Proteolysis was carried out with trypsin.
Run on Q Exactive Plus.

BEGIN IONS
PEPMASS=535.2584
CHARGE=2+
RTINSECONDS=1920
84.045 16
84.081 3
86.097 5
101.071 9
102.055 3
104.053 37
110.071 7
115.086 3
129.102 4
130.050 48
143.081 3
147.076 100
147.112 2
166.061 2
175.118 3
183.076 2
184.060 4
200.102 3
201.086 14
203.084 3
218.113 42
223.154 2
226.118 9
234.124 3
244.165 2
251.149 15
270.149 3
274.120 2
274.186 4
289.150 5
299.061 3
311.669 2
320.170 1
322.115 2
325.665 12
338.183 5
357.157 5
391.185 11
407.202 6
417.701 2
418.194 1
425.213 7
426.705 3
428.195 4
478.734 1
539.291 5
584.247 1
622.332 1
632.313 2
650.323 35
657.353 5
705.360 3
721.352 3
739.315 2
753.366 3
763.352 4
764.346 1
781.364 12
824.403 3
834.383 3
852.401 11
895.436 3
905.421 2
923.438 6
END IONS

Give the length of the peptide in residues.
A total of 10 residues.

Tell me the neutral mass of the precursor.
By the relation M = (m/z − 1.00728) × 2, M is 1068.502 Da.

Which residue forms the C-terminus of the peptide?
Q = glutamine.

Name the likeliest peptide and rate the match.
{"LHSSPQMAAQ": "almost certain, 99%"}

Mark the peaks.
147.08 = y1, 218.11 = y2, 289.15 = y3, 251.15 = b2, 338.18 = b3, 425.21 = b4, 650.32 = b6, 325.67 = b6^2, 781.36 = b7, 391.19 = b7^2, 852.40 = b8, 426.71 = b8^2, 923.44 = b9, 130.05 = y1-NH3, 200.10 = y2-H2O, 201.09 = y2-NH3, 320.17 = b3-H2O, 407.20 = b4-H2O, 632.31 = b6-H2O, 763.35 = b7-H2O, 834.38 = b8-H2O, 417.70 = b8-H2O^2, 418.19 = b8-NH3^2, 905.42 = b9-H2O, 223.15 = a2, 622.33 = a6, 753.37 = a7, 824.40 = a8, 895.44 = a9, 115.09 = int(AA-CO), 143.08 = int(AA), 203.08 = int(MA), 226.12 = int(PQ), 274.12 = int(MAA), 357.16 = int(PQM), 428.20 = int(PQMA), 84.05 = immonium Q-NH3, 86.10 = immonium L/I, 101.07 = immonium Q, 104.05 = immonium M, 110.07 = immonium H

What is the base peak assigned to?
Peak at m/z 147.076, assigned y1: the last residue (Q), charge 1+.

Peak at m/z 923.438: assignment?
The m/z 923.438 peak is b9, meaning the first 9 residues (LHSSPQMAA), charge 1+.

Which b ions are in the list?
b2, b3, b4, b6, b7, b8 and b9.

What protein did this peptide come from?
Scinderin (Scin, Q60604), residues 378 to 387.